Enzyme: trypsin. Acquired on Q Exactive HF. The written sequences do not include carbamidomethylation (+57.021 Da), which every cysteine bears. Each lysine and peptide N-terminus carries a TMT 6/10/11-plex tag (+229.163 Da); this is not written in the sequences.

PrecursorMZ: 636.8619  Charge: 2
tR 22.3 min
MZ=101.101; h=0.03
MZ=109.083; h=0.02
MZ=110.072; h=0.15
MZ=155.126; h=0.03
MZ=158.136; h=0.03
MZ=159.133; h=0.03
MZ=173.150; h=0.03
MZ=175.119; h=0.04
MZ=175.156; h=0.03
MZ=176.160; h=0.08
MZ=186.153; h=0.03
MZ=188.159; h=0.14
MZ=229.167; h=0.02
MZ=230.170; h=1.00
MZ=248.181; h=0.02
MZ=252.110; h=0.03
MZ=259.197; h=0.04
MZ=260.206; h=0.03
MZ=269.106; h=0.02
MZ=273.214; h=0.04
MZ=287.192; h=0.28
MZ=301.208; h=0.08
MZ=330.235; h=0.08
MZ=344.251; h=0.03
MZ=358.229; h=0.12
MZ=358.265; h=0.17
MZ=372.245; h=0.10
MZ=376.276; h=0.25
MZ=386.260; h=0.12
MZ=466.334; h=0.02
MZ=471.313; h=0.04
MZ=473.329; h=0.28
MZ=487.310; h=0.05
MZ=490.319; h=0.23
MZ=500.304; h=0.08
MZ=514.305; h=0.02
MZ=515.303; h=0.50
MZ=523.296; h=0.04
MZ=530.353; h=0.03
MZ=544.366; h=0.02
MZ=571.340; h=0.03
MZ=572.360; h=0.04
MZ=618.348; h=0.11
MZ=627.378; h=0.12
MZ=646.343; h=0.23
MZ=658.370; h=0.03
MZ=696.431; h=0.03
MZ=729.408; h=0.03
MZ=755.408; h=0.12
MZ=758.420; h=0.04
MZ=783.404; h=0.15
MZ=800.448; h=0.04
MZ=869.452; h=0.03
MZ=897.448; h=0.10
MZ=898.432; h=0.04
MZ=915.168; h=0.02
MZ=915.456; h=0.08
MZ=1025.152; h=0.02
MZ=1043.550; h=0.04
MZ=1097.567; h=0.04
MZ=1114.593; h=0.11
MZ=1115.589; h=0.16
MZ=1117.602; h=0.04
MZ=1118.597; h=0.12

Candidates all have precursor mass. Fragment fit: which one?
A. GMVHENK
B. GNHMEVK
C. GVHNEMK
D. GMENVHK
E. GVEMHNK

Option E: GVEMHNK. Compare the matched b and y ions: 5 for A, 3 for B, 4 for C, 3 for D and 10 for E.

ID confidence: 99%
Fragment matches:
ion	m/z
imm H	110.072
whole tag	230.170
internal HN	252.110
a1	259.197
internal MH	269.106
b1	287.192
a2	358.265
y1	376.276
b2	386.260
a3	487.310
y2	490.319
b3	515.303
a4	618.348
y3	627.378
b4	646.343
a5	755.408
y4	758.420
b5	783.404
y5-H2O	869.452
b6	897.448